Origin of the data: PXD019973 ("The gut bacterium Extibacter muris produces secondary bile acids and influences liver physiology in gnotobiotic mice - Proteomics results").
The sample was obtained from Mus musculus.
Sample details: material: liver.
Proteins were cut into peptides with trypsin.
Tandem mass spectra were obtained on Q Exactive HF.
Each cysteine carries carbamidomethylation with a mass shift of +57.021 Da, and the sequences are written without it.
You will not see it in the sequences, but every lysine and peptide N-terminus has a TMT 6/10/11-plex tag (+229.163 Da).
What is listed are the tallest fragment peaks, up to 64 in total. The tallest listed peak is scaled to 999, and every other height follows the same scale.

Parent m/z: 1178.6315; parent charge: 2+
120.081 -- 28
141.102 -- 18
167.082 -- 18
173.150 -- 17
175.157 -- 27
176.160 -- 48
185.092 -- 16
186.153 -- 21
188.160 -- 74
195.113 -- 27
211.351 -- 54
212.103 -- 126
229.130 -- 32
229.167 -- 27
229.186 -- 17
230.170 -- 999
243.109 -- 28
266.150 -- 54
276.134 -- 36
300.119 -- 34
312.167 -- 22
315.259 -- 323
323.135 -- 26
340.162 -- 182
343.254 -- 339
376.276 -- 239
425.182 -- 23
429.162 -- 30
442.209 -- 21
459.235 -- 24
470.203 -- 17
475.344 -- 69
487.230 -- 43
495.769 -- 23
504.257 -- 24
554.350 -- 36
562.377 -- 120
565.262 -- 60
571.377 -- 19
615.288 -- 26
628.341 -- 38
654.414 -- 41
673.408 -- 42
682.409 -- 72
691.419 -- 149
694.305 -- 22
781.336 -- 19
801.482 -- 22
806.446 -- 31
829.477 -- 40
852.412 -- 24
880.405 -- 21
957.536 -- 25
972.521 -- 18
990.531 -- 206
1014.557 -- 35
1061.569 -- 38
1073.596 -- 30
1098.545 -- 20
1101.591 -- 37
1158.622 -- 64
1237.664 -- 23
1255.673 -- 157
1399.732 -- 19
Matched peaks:
376.276,y1
475.344,y2
562.377,y3
691.419,y4
806.446,y5
990.531,y7
1061.569,y8
1158.622,y9
1255.673,y10
628.341,y10++
1399.732,y12
343.254,b1
554.350,b3
682.409,b4
829.477,b5
957.536,b6
1014.557,b7
1101.591,b8
673.408,y4-H2O
972.521,y7-H2O
1237.664,y10-H2O
315.259,a1
654.414,a4
801.482,a5
1073.596,a8
167.082,int(SP-H2O)
185.092,int(SP)
195.113,int(PP)
212.103,int(PN)
243.109,int(NQ)
266.150,int(PPA)
276.134,int(QF)
300.119,int(PSD)
340.162,int(PNQ)
429.162,int(PSDE)
487.230,int(PNQF)
565.262,int(PPAPSD)
615.288,int(PNQFQ)
120.081,imm F
230.170,cleaved tag
Best match: IPNQFQGSPPAPSDESVK - 0.99
Mods: only the fixed ones
Elemental formula: C99[13C]8H168N24[15N]2O33
Calculated monoisotopic mass: 2355.2476 Da
Precursor error: +0.4 ppm
Share of listed intensity explained: 86%
Observed mass: 2355.248 Da